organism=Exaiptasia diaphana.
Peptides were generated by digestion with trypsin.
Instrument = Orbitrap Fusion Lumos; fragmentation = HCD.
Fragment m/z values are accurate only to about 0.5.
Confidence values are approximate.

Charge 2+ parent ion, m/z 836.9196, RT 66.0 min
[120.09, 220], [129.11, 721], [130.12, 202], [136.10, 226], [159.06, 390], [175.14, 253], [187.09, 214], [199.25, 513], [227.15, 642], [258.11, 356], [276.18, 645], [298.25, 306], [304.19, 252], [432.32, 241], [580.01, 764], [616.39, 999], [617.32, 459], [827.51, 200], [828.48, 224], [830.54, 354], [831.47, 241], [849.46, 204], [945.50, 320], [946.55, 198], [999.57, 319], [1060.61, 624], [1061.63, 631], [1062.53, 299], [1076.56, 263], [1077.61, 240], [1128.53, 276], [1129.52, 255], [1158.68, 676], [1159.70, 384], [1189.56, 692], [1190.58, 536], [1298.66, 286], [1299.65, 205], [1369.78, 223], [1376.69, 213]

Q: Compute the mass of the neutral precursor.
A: 1671.825 Da, which is the difference m/z − 1.00728 multiplied by 2.

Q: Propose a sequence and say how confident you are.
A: LLAWEDDTLPGWTR
Match confidence: 99%

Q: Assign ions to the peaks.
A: y5 = 616.39, y10 = 1189.56, y2 = 276.18, b2 = 227.15, y9 = 1060.61, y10 M+1 = 1190.58, a2 = 199.25, y5 M+1 = 617.32, W immonium = 159.06, y7 = 830.54, y8 = 945.50, b3 = 298.25, y1 = 175.14, y7 M+1 = 831.47, a12 = 1369.78, y8 M+1 = 946.55

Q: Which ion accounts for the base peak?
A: The signal at m/z 616.39 corresponds to y5, namely the last 5 residues (PGWTR), charge 1+.